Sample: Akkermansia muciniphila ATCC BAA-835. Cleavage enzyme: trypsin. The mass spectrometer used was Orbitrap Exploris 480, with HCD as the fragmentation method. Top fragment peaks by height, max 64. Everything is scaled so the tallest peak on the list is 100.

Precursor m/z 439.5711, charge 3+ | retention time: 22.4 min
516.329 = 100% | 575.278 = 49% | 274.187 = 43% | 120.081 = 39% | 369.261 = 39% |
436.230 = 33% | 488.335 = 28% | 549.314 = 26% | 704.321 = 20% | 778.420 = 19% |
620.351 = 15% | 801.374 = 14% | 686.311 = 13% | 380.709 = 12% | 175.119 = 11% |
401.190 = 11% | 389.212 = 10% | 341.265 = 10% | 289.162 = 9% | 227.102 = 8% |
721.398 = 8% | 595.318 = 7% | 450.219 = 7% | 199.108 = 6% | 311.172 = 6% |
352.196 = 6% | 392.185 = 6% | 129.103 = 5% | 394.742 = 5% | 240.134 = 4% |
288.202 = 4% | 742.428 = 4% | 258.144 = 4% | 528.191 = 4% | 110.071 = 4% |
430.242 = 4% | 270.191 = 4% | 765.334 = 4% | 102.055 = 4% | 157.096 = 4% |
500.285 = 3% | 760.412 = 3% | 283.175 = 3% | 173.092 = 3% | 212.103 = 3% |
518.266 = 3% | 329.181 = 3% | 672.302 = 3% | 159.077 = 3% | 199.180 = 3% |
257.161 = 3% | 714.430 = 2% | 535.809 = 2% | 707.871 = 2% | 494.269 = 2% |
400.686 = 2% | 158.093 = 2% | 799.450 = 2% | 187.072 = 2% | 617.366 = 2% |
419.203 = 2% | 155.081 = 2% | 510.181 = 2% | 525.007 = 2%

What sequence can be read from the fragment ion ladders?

The uncharged mass of the precursor at m/z 439.5711 (3+) is 1315.691 Da.

Reading the y ions from the C-terminus, with water plus a proton (19.018) as the start:
y1 175.119: +156.101 = R
y2 274.187: +99.068 = V
y3 389.212: +115.025 = D
y? 575.278: +186.066 = a gap (could be W, or A + D, or E + G, in either order)
y? 704.321: +129.043 = E
y? 801.374: +97.053 = P
Mass difference, last y ion to MH+: 515.32 = a gap, left open

b ions, from the N-terminus, starting at a proton (1.007):
b2 270.191: +269.184 = a gap (could be L/I + R, in either order)
b3 369.261: +99.070 = V
b4 516.329: +147.068 = F
b6 742.428: +226.099 = a gap (could be E + P, in either order)
b7 799.450: +57.022 = G

The complement of y 389.212 lies 129.04 from b 799.450: E

Partial sequence: <269.184>VFPEGEDVR.

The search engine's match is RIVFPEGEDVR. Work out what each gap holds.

269.184: RI, 269.185 by calculation
Calculated mass 1315.688 Da; observed 1315.691 Da.

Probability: 0.99
Peak identities:
mz,ion
516.329,b4
575.278,y5
274.187,y2
120.081,immonium F
369.261,b3
488.335,a4
704.321,y6
801.374,y7
686.311,y6-H2O
175.119,y1
401.190,y7 2+
389.212,y3
341.265,a3
227.102,internal PE
199.108,internal PE-CO
392.185,y7-H2O 2+
742.428,b6
528.191,internal PEGED
270.191,b2
102.055,immonium E
159.077,internal EG-CO
257.161,y2-NH3
714.430,a6
158.093,y1-NH3
799.450,b7
187.072,internal EG